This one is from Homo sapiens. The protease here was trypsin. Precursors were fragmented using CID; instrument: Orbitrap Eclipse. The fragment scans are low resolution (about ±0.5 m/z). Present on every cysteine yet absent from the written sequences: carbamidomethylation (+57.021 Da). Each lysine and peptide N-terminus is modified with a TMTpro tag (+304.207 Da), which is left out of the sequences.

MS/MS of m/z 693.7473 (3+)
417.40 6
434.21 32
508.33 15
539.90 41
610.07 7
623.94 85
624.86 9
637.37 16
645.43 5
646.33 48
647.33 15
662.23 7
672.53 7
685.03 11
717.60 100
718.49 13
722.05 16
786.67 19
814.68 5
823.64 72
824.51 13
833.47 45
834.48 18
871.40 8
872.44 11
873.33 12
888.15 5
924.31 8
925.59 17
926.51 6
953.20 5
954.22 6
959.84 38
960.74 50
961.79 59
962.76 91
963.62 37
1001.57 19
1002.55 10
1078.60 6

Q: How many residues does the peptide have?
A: 11 residues in total.

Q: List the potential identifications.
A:
1. EPDKPAPVEGK, secure, 99%

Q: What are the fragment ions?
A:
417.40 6 y5++
434.21 32 b1
508.33 15 y2
539.90 41 b4++
610.07 7 none
623.94 85 b6++
624.86 9 none
637.37 16 y3
645.43 5 none
646.33 48 b3
647.33 15 b3 isotope
662.23 7 none
672.53 7 b7++
685.03 11 none
717.60 100 y8++
718.49 13 none
722.05 16 b8++
786.67 19 b9++
814.68 5 none
823.64 72 y10++
824.51 13 none
833.47 45 y5
834.48 18 y5 isotope
871.40 8 none
872.44 11 none
873.33 12 none
888.15 5 none
924.31 8 none
925.59 17 none
926.51 6 none
953.20 5 none
954.22 6 none
959.84 38 none
960.74 50 none
961.79 59 none
962.76 91 none
963.62 37 none
1001.57 19 y7
1002.55 10 y7 isotope
1078.60 6 b4

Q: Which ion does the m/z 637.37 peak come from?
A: The signal at m/z 637.37 corresponds to y3, namely the last 3 residues (EGK), charge 1+.